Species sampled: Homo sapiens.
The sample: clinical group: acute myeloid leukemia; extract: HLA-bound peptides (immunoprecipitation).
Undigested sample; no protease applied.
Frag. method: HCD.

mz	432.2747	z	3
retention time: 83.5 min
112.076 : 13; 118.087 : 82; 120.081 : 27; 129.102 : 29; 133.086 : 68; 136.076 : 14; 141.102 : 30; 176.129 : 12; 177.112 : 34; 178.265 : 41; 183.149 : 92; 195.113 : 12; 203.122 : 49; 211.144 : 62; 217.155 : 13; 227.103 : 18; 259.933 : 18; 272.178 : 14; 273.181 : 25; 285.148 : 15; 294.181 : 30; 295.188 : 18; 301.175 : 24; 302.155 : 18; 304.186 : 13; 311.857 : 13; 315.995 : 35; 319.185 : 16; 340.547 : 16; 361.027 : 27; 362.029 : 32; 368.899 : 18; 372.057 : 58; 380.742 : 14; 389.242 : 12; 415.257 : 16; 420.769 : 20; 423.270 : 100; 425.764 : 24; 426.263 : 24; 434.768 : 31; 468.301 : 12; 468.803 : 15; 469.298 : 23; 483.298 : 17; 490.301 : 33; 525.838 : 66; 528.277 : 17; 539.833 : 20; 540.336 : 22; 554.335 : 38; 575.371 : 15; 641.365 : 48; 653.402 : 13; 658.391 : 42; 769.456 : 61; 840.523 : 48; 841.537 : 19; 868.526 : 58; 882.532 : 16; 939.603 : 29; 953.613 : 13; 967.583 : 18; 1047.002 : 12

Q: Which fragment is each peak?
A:
118.087 → y1+
217.155 → y2+
528.277 → b4+
641.365 → b5+
769.456 → b6+
868.526 → b7+
434.768 → b7++
483.298 → b8++
539.833 → b9++
425.764 → b7-H2O++
426.263 → precursor-H2O+++
540.336 → b9++ M+1

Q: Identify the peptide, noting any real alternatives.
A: RELELKVPLVV, probability 0.99

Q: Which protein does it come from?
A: Succinate--CoA ligase [GDP-forming] subunit beta, mitochondrial (SUCLG2, Q96I99), residues 381 to 391.